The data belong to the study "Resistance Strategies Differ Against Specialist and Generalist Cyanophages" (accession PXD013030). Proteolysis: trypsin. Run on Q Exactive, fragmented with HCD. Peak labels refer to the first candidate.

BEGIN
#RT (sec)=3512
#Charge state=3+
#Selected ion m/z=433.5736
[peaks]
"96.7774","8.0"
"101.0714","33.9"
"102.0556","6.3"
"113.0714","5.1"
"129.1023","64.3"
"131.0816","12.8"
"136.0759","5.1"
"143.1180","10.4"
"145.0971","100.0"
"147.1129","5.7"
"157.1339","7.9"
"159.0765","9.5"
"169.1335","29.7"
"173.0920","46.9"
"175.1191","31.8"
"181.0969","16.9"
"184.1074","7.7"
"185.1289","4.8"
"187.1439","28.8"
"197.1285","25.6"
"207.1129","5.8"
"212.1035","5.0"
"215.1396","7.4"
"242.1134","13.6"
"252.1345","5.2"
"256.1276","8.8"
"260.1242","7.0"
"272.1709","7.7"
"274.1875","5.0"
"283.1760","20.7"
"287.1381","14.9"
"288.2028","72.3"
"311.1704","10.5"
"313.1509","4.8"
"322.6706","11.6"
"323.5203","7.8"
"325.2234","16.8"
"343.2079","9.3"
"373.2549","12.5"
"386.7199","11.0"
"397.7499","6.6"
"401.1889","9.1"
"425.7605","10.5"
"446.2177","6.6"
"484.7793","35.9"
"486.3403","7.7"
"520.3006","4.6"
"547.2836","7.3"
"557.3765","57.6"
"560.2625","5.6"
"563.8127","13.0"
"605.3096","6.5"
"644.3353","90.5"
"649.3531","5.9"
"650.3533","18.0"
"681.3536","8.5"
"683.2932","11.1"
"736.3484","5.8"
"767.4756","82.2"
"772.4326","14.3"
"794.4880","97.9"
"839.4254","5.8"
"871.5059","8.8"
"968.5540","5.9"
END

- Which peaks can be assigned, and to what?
  145.0971 a2 | 644.3353 y6 | 288.2028 y2 | 173.0920 b2 | 484.7793 y9^2+ | 175.1191 y1 | 283.1760 int KPG | 325.2234 int PVK | 772.4326 y7 | 242.1134 b3-H2O | 563.8127 y11^2+ | 322.6706 y6^2+ | 386.7199 y7^2+ | 871.5059 y8 | 256.1276 int SAP | 547.2836 y5 | 260.1242 b3 | 968.5540 y9 | 313.1509 b4-H2O | 520.3006 y10^2+

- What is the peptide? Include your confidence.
  * TASAPVKPGSDLR: 99%

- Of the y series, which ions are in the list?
  y1, y2, y5, y6, y7, y8, y9, y10 and y11.

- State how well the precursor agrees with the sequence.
  The mass error is 0.0 ppm, as the calculated m/z is 433.5736.

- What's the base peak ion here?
  m/z 145.0971 = a2; the first 2 residues (TA), charge 1+, minus CO.

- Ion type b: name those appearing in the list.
  b2 and b3.